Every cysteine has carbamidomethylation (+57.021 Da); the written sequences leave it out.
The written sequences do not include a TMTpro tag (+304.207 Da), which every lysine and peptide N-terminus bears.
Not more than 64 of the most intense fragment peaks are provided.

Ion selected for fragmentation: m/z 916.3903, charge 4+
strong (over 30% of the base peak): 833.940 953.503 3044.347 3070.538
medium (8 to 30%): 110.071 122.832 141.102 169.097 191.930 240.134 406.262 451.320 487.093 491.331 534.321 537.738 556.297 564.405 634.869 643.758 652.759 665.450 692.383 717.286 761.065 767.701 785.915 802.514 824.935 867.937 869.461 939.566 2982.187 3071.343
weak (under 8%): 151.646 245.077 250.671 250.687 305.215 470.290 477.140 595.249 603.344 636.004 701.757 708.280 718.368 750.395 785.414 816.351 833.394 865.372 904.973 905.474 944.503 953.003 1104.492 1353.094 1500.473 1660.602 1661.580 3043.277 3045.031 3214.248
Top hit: TQS[Phospho]DDS[Phospho]GDDDEEPAAPADNSELHHTLK
Est. probability: 90%
Chemical formula: C132[13C]14H228N36[15N]4O65P2; Mass error: -7.4 ppm; Matched intensity: 27%; Cleavages seen: 11 of 26; Source protein: Oxysterol-binding protein 2 (Osbp2, Q5QNQ6); Protein's organism: Mus musculus; Measured neutral mass: 3661.532 Da; Order taken from the database: S3-D4, D5-D10, P13-N19, S20-L22
Fragment assignments: {"110.071": "immonium H", "240.134": "int. PAA", "305.215": "cleaved tag", "406.262": "b1", "451.320": "y1", "470.290": "y5(2+)", "534.321": "b2", "564.405": "y2", "603.344": "b3-98", "634.869": "y8(2+)", "665.450": "y3", "718.368": "b4-98", "802.514": "y4", "816.351": "b4", "824.935": "y12-17(2+)", "833.394": "b5-98", "939.566": "y5", "944.503": "y15-17(2+)", "953.003": "y15(2+)", "1500.473": "b10", "1660.602": "b12-98"}

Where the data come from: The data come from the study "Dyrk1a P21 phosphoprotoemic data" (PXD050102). Sample from Mus musculus. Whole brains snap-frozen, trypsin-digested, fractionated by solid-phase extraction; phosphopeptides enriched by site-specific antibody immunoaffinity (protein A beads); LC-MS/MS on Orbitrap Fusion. The digesting enzyme was trypsin. The peptide ions were fragmented by HCD; the mass spectrometer was Orbitrap Fusion.